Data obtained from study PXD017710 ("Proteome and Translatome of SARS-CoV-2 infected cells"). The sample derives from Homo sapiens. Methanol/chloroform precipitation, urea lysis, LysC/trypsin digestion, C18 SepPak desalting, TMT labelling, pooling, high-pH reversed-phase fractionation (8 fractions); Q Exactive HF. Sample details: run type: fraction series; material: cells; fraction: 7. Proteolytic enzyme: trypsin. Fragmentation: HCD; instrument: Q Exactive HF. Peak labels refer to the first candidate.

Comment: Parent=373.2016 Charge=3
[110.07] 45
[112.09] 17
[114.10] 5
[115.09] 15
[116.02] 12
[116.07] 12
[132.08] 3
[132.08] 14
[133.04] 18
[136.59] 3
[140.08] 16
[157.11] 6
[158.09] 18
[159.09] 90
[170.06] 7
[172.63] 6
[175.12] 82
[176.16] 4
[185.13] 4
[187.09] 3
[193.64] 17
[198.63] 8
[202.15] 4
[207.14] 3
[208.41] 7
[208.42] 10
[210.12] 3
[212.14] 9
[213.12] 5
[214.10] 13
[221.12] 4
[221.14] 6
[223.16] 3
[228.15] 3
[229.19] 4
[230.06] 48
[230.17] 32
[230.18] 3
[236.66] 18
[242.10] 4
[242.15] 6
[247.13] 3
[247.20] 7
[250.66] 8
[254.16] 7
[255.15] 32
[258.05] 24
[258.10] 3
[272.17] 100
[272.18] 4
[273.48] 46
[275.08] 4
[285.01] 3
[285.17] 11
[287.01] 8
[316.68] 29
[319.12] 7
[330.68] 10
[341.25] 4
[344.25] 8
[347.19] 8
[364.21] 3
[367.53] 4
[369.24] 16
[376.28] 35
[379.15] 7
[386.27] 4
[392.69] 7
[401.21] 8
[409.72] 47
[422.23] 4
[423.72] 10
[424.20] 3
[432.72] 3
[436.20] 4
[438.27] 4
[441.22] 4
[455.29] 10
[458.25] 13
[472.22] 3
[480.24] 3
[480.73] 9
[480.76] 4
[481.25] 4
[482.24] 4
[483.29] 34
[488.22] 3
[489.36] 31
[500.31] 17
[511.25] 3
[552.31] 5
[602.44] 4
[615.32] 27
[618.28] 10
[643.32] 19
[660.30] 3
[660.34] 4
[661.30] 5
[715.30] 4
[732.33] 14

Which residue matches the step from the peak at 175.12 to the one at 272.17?
A difference of 97.05 is observed; it matches proline (P), residue mass 97.05.

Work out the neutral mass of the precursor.
1116.583 Da, the result of (m/z minus 1.00728) times 3.

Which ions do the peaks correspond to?
175.12	y1+ +R
272.17	y2+ +P
136.59	y2++
458.25	y3+ +W
618.28	y4+ +C(cam)
732.33	y6+ +GG
386.27	b1+ +(tmt)-R
193.64	b1++
500.31	b3+ +GG
250.66	b3++
660.34	b4+ +C(cam)
330.68	b4++
423.72	b5++ +W
157.11	y1-H2O+
158.09	y1-NH3+
254.16	y2-H2O+
255.15	y2-NH3+
441.22	y3-NH3+
221.12	y3-NH3++
715.30	y6-NH3+
483.29	b3-NH3+
242.15	b3-NH3++
643.32	b4-NH3+
367.53	precursor-NH3+++
275.08	int GGC(cam)
112.09	R-NH3 immonium
133.04	C(cam) immonium
159.09	W immonium
230.17	whole tag

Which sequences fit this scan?
#1 (tmt)-RGGC(cam)WPR: 0.90

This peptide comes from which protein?
Mitochondrial inner membrane m-AAA protease component AFG3L2 (AFG3L2, Q9Y4W6), residues 11 to 17.

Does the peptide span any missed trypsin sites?
Number missed: 1, directly after R1.